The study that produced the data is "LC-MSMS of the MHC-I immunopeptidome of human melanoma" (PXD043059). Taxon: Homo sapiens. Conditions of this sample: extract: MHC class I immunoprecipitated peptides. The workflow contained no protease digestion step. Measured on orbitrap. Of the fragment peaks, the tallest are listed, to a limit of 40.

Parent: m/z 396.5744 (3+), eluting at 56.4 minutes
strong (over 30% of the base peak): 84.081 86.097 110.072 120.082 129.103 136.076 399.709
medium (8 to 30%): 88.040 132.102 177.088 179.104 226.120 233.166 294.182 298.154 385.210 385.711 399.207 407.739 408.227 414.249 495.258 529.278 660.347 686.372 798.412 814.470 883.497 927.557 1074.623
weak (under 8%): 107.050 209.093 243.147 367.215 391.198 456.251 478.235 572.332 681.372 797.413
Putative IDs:
1) IFIKNHIRF, very strong
Elemental formula: C58H90N16O11
Precursor mass error: +3.3 ppm
Share of listed intensity explained: 40%
Bonds covered: 5 of 8
Protein match: P2X purinoceptor 5 (P2RX5, Q93086)
Residues: 190-198
Taxon: Homo sapiens
Precursor neutral mass: 1186.701 Da
Stretches of unproven order: H6-F9
Assigned peaks: 84.081 -> immonium K-NH3 | 86.097 -> immonium L/I | 110.072 -> immonium H | 120.082 -> immonium F | 233.166 -> a2 | 243.147 -> b2-H2O | 407.739 -> y6++ | 572.332 -> y4 | 686.372 -> y5 | 814.470 -> y6 | 927.557 -> y7 | 1074.623 -> y8
Another precursor seems to contribute: KWVDYSNKF (3+, m/z 396.20): 294.182 -> y2 | 408.227 -> y3 | 414.249 -> b3 | 495.258 -> y4 | 529.278 -> b4